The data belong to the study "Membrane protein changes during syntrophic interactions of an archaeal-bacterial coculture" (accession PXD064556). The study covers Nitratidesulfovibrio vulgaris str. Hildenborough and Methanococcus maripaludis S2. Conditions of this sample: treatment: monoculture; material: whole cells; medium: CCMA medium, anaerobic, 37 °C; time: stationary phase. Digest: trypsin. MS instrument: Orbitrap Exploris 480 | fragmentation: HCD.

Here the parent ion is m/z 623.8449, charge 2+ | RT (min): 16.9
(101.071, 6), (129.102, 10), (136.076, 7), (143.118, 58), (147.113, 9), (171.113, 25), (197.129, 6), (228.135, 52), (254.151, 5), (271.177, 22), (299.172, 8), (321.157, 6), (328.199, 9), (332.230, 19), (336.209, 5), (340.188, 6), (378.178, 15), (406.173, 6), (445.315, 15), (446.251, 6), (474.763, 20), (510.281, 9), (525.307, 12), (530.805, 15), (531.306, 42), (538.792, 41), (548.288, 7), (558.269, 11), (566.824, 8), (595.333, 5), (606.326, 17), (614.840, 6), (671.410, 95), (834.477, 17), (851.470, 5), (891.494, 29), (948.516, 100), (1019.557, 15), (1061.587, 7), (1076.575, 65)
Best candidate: GLGAGGYPEIGKK [very high, 99%]
PTMs: none
Molecular formula: C56H91N15O17
Matched intensity: 81%
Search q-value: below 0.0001
Protein match: Cell division protein FtsZ (ftsz2, Q6LX52)
Position in protein: 84-96
Residues the ladder does not order: P8-E9, G11-K12
Peak assignments: {"y1-H2O": 129.102, "Imm-Y": 136.076, "a2": 143.118, "y1": 147.113, "b2": 171.113, "b3": 228.135, "a4": 271.177, "b4": 299.172, "y3": 332.230, "y6++": 336.209, "PEI internal": 340.188, "y4": 445.315, "y8++": 446.251, "y9++": 474.763, "y10++": 510.281, "PEIGK internal": 525.307, "y11++": 538.792, "b7-H2O": 558.269, "y12++": 595.333, "precursor-H2O++": 614.840, "y6": 671.410, "y7": 834.477, "y8": 891.494, "y9": 948.516, "y10": 1019.557, "y11": 1076.575}